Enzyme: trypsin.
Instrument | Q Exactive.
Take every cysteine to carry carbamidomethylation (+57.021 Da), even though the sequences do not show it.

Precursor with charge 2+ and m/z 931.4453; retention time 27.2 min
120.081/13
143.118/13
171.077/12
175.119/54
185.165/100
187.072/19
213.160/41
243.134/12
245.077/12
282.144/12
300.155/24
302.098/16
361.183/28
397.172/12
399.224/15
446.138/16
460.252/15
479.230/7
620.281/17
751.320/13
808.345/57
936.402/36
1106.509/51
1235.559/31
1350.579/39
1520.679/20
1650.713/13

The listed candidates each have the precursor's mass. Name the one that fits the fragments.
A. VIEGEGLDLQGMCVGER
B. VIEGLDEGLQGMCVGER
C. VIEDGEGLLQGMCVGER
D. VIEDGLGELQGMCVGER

VIEGLDEGLQGMCVGER (B). The b and y ion matches total 10 for A, 13 for B, 9 for C and 10 for D.

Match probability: 99%
Matched peaks: y1 at 175.119, y3 at 361.183, y4 at 460.252, y5 at 620.281, y6 at 751.320, y7 at 808.345, y8 at 936.402, y10 at 1106.509, y11 at 1235.559, y12 at 1350.579, y14 at 1520.679, b2 at 213.160, b4 at 399.224, a2 at 185.165, internal EG at 187.072, internal IE at 243.134, internal DE at 245.077, internal IEG-H2O at 282.144, internal IEG at 300.155, internal DEG at 302.098